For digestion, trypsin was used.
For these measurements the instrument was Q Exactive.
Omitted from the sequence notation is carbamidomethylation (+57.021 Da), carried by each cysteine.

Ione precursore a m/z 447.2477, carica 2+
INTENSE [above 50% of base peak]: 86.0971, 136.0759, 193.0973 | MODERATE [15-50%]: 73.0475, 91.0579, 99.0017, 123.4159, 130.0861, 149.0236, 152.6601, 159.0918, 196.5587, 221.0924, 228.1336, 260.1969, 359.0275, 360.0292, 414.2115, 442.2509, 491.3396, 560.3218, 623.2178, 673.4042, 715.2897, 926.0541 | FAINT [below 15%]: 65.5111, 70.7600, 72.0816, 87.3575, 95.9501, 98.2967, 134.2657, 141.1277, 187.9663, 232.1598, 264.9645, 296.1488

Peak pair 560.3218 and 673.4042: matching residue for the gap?
Observed difference: 113.0824. Matching residue: leucine or isoleucine (L/I). Residue mass: 113.0841.

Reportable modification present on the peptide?
No reportable modification.

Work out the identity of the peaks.
mz,ion
260.20,y2
560.32,y4
673.40,y5
221.09,b2
130.09,y1-NH3
193.10,a2
228.13,internal IN
414.21,internal INW
86.10,immonium L/I
136.08,immonium Y
159.09,immonium W

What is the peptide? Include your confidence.
GYINWLK
How sure: 0.95
Lower-ranked matches: none in contention

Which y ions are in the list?
y2, y4 and y5.

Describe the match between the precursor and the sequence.
Theoretical m/z 447.2476; mass error +0.2 ppm.

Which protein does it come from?
Neutral cholesterol ester hydrolase 1 (nceh1a, A0A671WPV2), residues 406 to 412.